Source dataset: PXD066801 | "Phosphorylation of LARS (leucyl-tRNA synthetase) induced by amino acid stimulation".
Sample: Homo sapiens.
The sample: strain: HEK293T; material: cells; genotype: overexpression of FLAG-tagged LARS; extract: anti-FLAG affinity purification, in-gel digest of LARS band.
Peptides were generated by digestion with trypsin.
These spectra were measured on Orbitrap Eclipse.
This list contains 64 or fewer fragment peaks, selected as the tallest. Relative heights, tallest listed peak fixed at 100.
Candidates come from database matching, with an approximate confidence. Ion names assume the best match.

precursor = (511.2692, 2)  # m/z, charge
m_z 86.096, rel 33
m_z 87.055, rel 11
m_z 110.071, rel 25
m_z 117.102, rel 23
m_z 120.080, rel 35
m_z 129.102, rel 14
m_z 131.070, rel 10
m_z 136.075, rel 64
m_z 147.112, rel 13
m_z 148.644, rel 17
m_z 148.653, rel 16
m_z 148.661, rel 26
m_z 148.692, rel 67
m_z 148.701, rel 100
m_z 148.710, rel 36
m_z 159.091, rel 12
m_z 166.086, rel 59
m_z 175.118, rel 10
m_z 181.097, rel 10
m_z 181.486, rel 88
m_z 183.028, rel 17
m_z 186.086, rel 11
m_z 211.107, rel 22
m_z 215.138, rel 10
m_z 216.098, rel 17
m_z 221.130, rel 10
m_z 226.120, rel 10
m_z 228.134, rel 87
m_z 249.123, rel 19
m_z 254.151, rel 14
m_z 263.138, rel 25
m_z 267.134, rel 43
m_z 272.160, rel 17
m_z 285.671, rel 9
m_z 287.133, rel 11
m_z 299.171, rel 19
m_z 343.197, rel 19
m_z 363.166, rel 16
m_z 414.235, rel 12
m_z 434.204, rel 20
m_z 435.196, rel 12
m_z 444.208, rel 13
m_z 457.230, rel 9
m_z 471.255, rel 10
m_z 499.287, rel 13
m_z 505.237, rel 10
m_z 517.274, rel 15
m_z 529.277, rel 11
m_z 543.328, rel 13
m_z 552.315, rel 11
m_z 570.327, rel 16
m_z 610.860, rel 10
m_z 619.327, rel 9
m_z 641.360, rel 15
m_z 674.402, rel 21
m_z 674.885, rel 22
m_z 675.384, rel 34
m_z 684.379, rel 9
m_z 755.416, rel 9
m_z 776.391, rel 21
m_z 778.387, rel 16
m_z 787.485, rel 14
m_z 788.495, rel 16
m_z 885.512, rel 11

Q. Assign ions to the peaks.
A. y1 +F 166.086 | y2 +T 267.134 | b2 +VQ 228.134 | b3 +A 299.171 | b5 +SL 499.287 | b6 +A 570.327 | b7 +A 641.360 | y2-H2O 249.123 | y3-H2O 363.166 | y4-H2O 434.204 | y5-H2O 505.237 | y8-H2O 776.391 | b2-NH3 211.107 | b6-H2O 552.315 | int ASL-H2O 254.151 | int ASL 272.160 | int QAS 287.133 | int ASLA 343.197 | imm. L/I 86.096 | imm. N 87.055 | imm. F 120.080

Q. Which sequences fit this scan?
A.
#1 VQASLAANTF 99%

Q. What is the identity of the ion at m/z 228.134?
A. Ion: b2. m/z: 228.134. Corresponds to the first 2 residues (VQ), charge 1+.